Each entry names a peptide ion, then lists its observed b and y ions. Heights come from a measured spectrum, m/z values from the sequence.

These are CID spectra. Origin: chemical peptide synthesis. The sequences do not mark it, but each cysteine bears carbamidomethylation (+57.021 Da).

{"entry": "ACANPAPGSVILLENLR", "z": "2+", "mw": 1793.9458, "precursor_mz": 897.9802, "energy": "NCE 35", "MZ": [288.203, 303.112, 402.246, 417.155, 485.308, 514.208, 531.289, 557.335, 585.245, 605.861, 641.380, 644.373, 682.298, 689.906, 739.319, 746.928, 757.457, 782.446, 826.351, 862.462, 870.541, 925.420, 969.609, 1038.504, 1056.641, 1113.663, 1151.588, 1210.715, 1264.672, 1281.753, 1378.805, 1393.714, 1492.848, 1507.757, 1563.885, 1620.841], "height": [6, 25, 44, 99, 7, 31, 133, 13, 228, 48, 11, 102, 18, 102, 16, 84, 162, 61, 44, 13, 172, 36, 45, 58, 33, 30, 44, 1000, 62, 60, 518, 20, 43, 10, 16, 18], "label": ["y2", "b3", "y3", "b4", "y8++", "b5", "y4", "y10++", "b6", "y11++", "y12++", "y5", "b7", "y13++", "b8", "y14++", "y6", "y15++", "b9", "y16++", "y7", "b10", "y8", "b11", "y9", "y10", "b12", "y11", "b13", "y12", "y13", "b14", "y14", "b15", "y15", "b16"]}

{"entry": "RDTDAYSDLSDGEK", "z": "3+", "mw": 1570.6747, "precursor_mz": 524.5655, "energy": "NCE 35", "MZ": [187.095, 268.122, 272.135, 276.155, 280.127, 324.664, 333.177, 361.659, 373.183, 382.177, 405.175, 425.693, 448.204, 462.688, 488.210, 507.225, 535.236, 559.247, 562.746, 600.257, 620.260, 648.320, 650.781, 713.292, 722.310, 763.347, 809.342, 850.379, 924.369, 1013.442, 1037.453], "height": [6, 14, 14, 16, 24, 73, 88, 261, 38, 155, 577, 511, 243, 495, 107, 247, 1000, 618, 352, 2, 107, 391, 15, 278, 491, 435, 71, 430, 370, 3, 2], "label": ["b3++", "y5++", "b2", "y2", "b5++", "y6++", "y3", "b6++", "b3", "y7++", "b7++", "y8++", "y4", "b8++", "b4", "y9++", "y5", "b5", "b10++", "y11++", "b11++", "y6", "y12++", "b13++", "b6", "y7", "b7", "y8", "b8", "y9", "b9"]}

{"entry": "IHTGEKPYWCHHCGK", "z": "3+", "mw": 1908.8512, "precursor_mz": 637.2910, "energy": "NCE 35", "MZ": [204.134, 205.113, 251.116, 251.150, 319.645, 352.198, 364.165, 382.208, 399.660, 409.219, 463.740, 492.700, 501.224, 538.262, 556.780, 574.232, 622.758, 638.283, 666.357, 686.806, 705.325, 751.327, 763.410, 779.838, 798.313, 830.361, 853.869, 882.380, 898.891, 926.473, 984.393, 1112.552, 1147.456, 1244.509, 1272.583, 1372.604], "height": [7, 1, 184, 184, 2, 32, 52, 12, 4, 2, 8, 25, 37, 18, 15, 12, 62, 3, 8, 53, 17, 23, 6, 255, 45, 1000, 14, 50, 19, 8, 12, 5, 6, 25, 2, 2], "label": ["y2", "b4++", "y4++", "b2", "y5++", "b3", "y3", "b7++", "y6++", "b4", "b8++", "y7++", "y4", "b5", "b9++", "y8++", "y9++", "y5", "b6", "y10++", "b11++", "y11++", "b7", "y12++", "y6", "y13++", "b13++", "b14++", "y14++", "b8", "y7", "b9", "y8", "y9", "b10", "y10"]}

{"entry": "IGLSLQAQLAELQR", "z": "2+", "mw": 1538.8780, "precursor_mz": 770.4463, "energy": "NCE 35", "MZ": [284.197, 303.178, 371.229, 416.262, 429.246, 484.313, 545.304, 585.336, 612.372, 616.341, 628.852, 683.409, 685.394, 729.425, 811.467, 857.484, 924.551, 928.521, 995.588, 1056.580, 1124.631, 1169.664, 1237.715, 1256.696, 1365.774, 1369.780, 1426.801], "height": [10, 120, 89, 472, 68, 112, 1000, 65, 235, 859, 56, 198, 70, 564, 182, 569, 301, 917, 772, 684, 300, 177, 143, 107, 229, 9, 8], "label": ["b3", "y2", "b4", "y3", "y7++", "b5", "y4", "y10++", "b6", "y5", "y11++", "b7", "y12++", "y6", "b8", "y7", "b9", "y8", "b10", "y9", "b11", "y10", "b12", "y11", "b13", "y12", "y13"]}

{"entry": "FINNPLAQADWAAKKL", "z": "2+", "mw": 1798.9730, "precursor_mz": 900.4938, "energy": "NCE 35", "MZ": [260.197, 261.160, 375.203, 388.292, 459.329, 489.246, 530.366, 551.306, 586.298, 656.375, 699.382, 713.396, 716.445, 770.418, 770.420, 831.472, 834.946, 902.509, 969.515, 1030.568, 1084.542, 1101.605, 1214.689, 1270.621, 1311.742, 1341.659, 1412.696, 1425.785, 1539.828, 1540.791, 1652.912, 1668.886], "height": [56, 16, 59, 109, 141, 137, 125, 82, 75, 415, 141, 213, 934, 996, 996, 220, 481, 19, 96, 397, 583, 470, 176, 110, 1000, 139, 214, 165, 88, 135, 2, 3], "label": ["y2", "b2", "b3", "y3", "y4", "b4", "y5", "y10++", "b5", "y12++", "b6", "y13++", "y6", "y14++", "b7", "y7", "b15++", "y8", "b9", "y9", "b10", "y10", "y11", "b11", "y12", "b12", "b13", "y13", "y14", "b14", "y15", "b15"]}

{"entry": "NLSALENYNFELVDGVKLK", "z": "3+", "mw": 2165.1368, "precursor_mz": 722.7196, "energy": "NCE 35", "MZ": [228.134, 244.184, 260.197, 272.694, 315.166, 330.208, 379.742, 386.203, 388.292, 436.284, 487.360, 499.287, 544.382, 574.340, 628.330, 631.361, 659.409, 742.373, 758.477, 769.914, 834.436, 871.561, 890.978, 905.436, 926.496, 1000.604, 1019.479, 1026.554, 1147.672, 1166.548, 1261.715, 1295.590, 1408.674, 1424.778, 1507.743, 1538.821, 1667.864, 1679.791], "height": [151, 4, 5, 6, 38, 1, 1, 27, 8, 13, 3, 61, 45, 14, 29, 23, 21, 4, 15, 188, 593, 18, 768, 6, 1000, 7, 10, 9, 4, 3, 3, 2, 1, 1, 1, 1, 1, 1], "label": ["b2", "y4++", "y2", "y5++", "b3", "y6++", "y7++", "b4", "y3", "y8++", "y4", "b5", "y5", "y10++", "b6", "y11++", "y6", "b7", "y7", "y13++", "y14++", "y8", "y15++", "b8", "y16++", "y9", "b9", "y18++", "y10", "b10", "y11", "b11", "b12", "y12", "b13", "y13", "y14", "b15"]}

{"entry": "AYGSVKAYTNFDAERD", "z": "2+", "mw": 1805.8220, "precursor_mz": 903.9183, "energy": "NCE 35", "MZ": [290.146, 292.129, 379.161, 419.188, 471.240, 478.230, 484.209, 490.226, 528.261, 565.741, 601.260, 605.253, 606.325, 659.309, 665.307, 677.362, 714.841, 752.321, 758.357, 759.349, 786.868, 837.400, 840.425, 866.364, 868.400, 941.473, 967.412, 1055.516, 1130.475, 1201.512, 1202.584, 1317.611, 1329.607, 1388.648, 1428.675, 1515.707, 1517.691, 1572.729], "height": [49, 12, 34, 22, 3, 49, 7, 291, 12, 2, 2, 93, 76, 130, 216, 176, 64, 106, 44, 10, 216, 302, 203, 188, 67, 42, 368, 32, 704, 1000, 381, 203, 358, 21, 40, 8, 34, 22], "label": ["y2", "b3", "b4", "y3", "b9++", "b5", "y8++", "y4", "b10++", "y9++", "y10++", "y5", "b6", "b12++", "y11++", "b7", "y12++", "y6", "y13++", "b14++", "y14++", "b15++", "b8", "y7", "y15++", "b9", "y8", "b10", "y9", "y10", "b11", "b12", "y11", "b13", "y12", "y13", "b14", "y14"]}